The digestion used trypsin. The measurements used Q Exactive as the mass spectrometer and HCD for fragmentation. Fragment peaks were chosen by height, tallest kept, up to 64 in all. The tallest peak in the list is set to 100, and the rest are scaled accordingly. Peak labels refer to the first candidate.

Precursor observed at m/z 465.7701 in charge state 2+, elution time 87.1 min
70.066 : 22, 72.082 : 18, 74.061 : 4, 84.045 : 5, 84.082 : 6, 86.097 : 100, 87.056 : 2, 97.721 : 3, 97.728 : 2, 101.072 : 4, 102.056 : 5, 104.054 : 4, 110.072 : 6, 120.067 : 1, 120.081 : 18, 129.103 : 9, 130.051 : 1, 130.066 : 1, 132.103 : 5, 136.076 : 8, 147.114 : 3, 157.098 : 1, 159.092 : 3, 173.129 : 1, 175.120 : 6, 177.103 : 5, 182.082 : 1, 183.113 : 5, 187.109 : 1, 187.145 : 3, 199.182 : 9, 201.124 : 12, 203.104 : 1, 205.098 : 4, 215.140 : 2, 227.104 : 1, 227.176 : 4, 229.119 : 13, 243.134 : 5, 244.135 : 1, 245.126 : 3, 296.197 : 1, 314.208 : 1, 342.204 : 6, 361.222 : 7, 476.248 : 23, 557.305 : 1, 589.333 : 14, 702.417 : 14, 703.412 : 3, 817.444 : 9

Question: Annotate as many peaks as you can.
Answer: 175.120 -> y1, 361.222 -> y3, 476.248 -> y4, 589.333 -> y5, 702.417 -> y6, 817.444 -> y7, 229.119 -> b2, 342.204 -> b3, 245.126 -> y2-NH3, 201.124 -> a2, 314.208 -> a3, 187.109 -> internal VS, 199.182 -> internal LI-CO, 227.176 -> internal LI, 72.082 -> V immonium, 86.097 -> L/I immonium

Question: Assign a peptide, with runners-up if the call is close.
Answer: LDLIDVSR
Match confidence: 0.99